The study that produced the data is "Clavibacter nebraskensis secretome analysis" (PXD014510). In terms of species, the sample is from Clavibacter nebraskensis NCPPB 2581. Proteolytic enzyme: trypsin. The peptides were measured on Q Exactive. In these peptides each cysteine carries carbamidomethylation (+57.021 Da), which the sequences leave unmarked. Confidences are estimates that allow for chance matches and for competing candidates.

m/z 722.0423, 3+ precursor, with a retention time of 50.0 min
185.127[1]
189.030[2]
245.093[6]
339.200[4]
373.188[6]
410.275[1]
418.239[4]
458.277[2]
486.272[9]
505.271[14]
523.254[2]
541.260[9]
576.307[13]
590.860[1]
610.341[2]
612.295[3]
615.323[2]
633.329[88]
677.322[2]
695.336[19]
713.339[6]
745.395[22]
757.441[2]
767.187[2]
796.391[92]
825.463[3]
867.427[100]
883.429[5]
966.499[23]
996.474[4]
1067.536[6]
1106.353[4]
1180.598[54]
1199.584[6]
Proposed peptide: IAIGMPLQSDATVAYGASSVGR, 0.90
Formula: C93H154N26O31S; Error: +2.6 ppm; Bond coverage: 10 of 21; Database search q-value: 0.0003; Protein: Endolytic murein transglycosylase (mltG, A0AAI8ZI32)
Explained peaks: {"y9": 867.427, "y8": 796.391, "y7": 633.329, "b12-H2O": 1180.598, "y10": 966.499, "y5": 505.271, "y6": 576.307, "b5": 486.272, "int PLQSD": 541.260, "y11": 1067.536, "int AIGM": 373.188, "y4": 418.239, "int PLQ": 339.200, "int PLQSDA": 612.295, "y7-H2O": 615.323, "a5": 458.277, "b2": 185.127}